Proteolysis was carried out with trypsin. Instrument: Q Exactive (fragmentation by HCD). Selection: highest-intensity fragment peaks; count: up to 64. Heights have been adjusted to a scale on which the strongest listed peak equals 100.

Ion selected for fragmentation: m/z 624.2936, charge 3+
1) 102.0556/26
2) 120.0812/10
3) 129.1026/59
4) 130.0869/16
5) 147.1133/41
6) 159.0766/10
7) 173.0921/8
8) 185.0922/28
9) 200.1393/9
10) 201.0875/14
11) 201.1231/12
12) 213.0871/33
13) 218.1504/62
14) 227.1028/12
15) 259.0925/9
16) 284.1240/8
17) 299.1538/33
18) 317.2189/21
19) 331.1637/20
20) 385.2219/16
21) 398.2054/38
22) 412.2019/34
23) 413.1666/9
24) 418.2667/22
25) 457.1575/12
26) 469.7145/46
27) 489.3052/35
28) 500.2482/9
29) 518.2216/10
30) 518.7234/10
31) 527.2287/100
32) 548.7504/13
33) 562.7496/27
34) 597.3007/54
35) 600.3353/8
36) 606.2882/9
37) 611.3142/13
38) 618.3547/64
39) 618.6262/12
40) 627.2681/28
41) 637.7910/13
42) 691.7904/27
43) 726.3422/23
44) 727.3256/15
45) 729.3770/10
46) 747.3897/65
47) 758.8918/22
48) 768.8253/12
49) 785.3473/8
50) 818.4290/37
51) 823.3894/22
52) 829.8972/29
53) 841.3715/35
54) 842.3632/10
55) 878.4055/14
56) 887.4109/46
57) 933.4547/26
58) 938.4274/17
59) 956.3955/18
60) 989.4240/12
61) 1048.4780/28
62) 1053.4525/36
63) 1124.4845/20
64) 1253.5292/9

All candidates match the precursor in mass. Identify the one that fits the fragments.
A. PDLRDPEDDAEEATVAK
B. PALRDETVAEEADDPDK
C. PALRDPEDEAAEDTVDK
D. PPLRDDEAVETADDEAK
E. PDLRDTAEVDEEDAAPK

A, i.e. PDLRDPEDDAEEATVAK. Looking at matched b and y ions, we get 26 for A, 4 for B, 2 for C, 6 for D and 7 for E.

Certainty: 99%
Fragment annotation:
- y1, 147.1133
- y2, 218.1504
- y3, 317.2189
- y4, 418.2667
- y5, 489.3052
- y7, 747.3897
- y8, 818.4290
- y9, 933.4547
- y10, 1048.4780
- y12++, 637.7910
- y15++, 829.8972
- y16++, 887.4109
- b2, 213.0871
- b5, 597.3007
- b5++, 299.1538
- b7, 823.3894
- b7++, 412.2019
- b8, 938.4274
- b8++, 469.7145
- b9, 1053.4525
- b9++, 527.2287
- b10, 1124.4845
- b10++, 562.7496
- b11, 1253.5292
- b11++, 627.2681
- b12++, 691.7904
- y1-H2O, 129.1026
- y1-NH3, 130.0869
- y2-H2O, 200.1393
- y2-NH3, 201.1231
- y6-H2O, 600.3353
- y7-H2O, 729.3770
- y16-H2O++, 878.4055
- b9-H2O++, 518.2216
- b14-H2O++, 768.8253
- a2, 185.0922
- internal-AT, 173.0921
- internal-AE, 201.0875
- internal-PE, 227.1028
- internal-EE, 259.0925
- internal-DLR, 385.2219
- internal-DPED, 457.1575
- internal-DLRD, 500.2482
- imm E, 102.0556
- b9-H2O++ isotope, 518.7234